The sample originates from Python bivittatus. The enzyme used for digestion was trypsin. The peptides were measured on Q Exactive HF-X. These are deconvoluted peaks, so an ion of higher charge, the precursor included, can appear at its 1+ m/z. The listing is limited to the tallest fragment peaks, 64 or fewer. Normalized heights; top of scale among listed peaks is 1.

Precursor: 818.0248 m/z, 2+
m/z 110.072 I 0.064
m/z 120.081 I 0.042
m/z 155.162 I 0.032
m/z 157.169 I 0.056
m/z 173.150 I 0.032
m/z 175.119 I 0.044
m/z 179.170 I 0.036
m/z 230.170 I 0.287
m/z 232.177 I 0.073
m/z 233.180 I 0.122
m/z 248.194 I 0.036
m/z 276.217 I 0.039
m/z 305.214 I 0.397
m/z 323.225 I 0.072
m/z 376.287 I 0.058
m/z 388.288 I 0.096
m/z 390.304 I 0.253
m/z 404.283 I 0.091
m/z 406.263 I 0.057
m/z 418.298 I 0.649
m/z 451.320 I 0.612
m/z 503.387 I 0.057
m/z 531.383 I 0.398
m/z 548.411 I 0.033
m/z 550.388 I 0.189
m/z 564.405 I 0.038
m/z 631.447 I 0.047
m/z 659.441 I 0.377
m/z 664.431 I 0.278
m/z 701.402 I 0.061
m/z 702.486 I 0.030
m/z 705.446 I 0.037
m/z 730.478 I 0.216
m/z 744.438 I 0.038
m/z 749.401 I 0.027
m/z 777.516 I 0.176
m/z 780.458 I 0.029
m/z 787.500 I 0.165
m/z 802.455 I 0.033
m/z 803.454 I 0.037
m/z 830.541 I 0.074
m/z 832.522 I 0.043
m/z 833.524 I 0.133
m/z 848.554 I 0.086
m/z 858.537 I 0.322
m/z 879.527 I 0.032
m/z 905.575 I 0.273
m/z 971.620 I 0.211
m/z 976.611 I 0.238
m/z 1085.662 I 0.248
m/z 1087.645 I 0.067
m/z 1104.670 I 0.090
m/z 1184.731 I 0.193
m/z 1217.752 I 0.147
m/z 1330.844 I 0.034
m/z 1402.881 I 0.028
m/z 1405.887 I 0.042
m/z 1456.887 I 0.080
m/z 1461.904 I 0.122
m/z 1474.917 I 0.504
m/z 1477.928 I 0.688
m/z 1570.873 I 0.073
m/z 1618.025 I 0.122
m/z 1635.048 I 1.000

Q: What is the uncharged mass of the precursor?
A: 1634.035 Da, i.e. (m/z − 1.00728) × 2.

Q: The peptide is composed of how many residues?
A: A total of 10 residues.

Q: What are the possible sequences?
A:
* [+304.2071]-LLQAGALNVK[+304.2071] [confident]

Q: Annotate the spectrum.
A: intact tag = 305.214 | a1 = 390.304 | b1 = 418.298 | y1 = 451.320 | a2 = 503.387 | b2 = 531.383 | y2 = 550.388 | a3 = 631.447 | b3 = 659.441 | y3 = 664.431 | a4 = 702.486 | b4 = 730.478 | y4 = 777.516 | b5 = 787.500 | a6 = 830.541 | y5 = 848.554 | b6 = 858.537 | y6 = 905.575 | b7 = 971.620 | y7 = 976.611 | b8 = 1085.662 | y8-17 = 1087.645 | y8 = 1104.670 | b9 = 1184.731 | y9 = 1217.752 | precursor = 1635.048

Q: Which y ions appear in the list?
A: y1, y2, y3, y4, y5, y6, y7, y8 and y9.